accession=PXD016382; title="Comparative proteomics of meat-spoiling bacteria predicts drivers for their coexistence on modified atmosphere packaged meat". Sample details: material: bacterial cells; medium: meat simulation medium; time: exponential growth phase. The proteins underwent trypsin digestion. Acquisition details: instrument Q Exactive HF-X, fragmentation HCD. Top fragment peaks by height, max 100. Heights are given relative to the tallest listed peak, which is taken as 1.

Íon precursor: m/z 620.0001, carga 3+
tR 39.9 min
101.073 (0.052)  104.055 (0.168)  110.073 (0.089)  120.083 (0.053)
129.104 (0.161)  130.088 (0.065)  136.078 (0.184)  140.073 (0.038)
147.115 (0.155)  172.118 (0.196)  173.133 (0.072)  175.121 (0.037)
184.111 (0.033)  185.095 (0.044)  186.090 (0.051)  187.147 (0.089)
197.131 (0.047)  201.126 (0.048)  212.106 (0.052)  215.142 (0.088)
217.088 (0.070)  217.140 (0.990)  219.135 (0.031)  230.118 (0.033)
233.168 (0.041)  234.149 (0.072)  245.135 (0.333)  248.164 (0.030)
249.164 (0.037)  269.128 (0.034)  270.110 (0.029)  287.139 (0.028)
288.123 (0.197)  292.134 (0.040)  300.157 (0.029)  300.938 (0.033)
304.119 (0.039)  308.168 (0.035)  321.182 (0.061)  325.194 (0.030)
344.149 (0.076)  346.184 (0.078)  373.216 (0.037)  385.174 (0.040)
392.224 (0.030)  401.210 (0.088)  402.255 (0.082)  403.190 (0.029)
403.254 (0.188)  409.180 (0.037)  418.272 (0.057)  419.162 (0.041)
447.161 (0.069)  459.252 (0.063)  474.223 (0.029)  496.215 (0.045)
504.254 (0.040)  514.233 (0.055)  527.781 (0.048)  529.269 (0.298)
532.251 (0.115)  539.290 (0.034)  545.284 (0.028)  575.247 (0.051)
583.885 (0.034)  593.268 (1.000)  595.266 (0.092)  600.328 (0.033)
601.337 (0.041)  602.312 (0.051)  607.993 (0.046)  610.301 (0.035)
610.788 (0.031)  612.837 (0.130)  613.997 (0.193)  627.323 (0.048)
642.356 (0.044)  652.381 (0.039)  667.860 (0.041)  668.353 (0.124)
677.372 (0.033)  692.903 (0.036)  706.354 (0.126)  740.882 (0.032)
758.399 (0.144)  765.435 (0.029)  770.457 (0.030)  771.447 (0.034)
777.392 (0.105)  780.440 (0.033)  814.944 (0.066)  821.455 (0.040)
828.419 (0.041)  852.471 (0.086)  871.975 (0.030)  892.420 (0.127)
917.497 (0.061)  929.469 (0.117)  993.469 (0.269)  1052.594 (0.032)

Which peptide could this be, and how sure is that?
QTIYQGLHHQFLASSK 0.99

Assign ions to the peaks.
101.073 [a1+] | 110.073 [Imm-H] | 120.083 [Imm-F] | 129.104 [y1-H2O+] | 130.088 [y1-NH3+] | 136.078 [Imm-Y] | 147.115 [y1+] | 212.106 [b2-H2O+] | 230.118 [b2+] | 234.149 [y2+] | 321.182 [y3+] | 325.194 [b3-H2O+] | 392.224 [y4+] | 459.252 [y8++] | 527.781 [y9++] | 612.837 [y11++] | 613.997 [p-H2O+++] | 652.381 [y6+] | 667.860 [y12-H2O++] | 668.353 [y12-NH3++] | 758.399 [y13++] | 780.440 [y7+] | 814.944 [y14++] | 917.497 [y8+]
Another precursor seems to contribute: MLTDAIPSM(ox)DK, charge 2, m/z 619.30; its peaks: 245.135 [b2+] | 346.184 [b3+] | 409.180 [y3+] | 496.215 [y4+] | 532.251 [b5+] | 593.268 [y5+] | 706.354 [y6+] | 777.392 [y7+] | 892.420 [y8+] | 993.469 [y9+]